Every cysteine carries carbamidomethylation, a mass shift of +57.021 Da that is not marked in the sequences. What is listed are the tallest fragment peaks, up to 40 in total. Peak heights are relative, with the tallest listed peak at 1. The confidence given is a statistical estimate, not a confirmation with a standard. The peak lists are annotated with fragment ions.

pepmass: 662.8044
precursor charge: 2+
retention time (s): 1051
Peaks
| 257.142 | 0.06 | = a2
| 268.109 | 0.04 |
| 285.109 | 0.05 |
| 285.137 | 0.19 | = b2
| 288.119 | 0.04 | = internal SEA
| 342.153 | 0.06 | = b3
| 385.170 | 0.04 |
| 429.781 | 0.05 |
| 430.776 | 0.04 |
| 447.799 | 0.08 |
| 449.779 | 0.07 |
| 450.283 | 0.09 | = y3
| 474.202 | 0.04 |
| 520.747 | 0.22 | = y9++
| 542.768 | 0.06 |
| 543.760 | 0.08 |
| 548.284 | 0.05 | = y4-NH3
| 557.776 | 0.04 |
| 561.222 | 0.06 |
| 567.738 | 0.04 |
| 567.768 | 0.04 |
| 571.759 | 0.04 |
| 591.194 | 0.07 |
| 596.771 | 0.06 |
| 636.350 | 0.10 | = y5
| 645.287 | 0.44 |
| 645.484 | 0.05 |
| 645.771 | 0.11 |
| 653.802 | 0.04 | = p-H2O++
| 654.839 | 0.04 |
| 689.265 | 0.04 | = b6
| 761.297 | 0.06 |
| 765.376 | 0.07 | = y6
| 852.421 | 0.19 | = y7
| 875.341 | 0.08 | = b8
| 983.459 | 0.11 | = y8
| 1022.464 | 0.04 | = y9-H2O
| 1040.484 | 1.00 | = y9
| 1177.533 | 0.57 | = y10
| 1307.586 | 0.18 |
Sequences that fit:
  FHGMSEADFKR (very strong)
Modified residues: none
Elemental formula: C58H85N17O17S
Monoisotopic mass: 1323.6030 Da
Precursor mass error: -6.6 ppm
Explained intensity: 62%
Bond coverage: 7 of 10
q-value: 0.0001

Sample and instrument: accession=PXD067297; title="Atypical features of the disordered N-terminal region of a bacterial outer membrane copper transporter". The sample is from Caulobacter vibrioides NA1000. The sample: strain: NA1000; medium: PYE. Proteolytic enzyme: trypsin. Spectrometer: timsTOF Pro.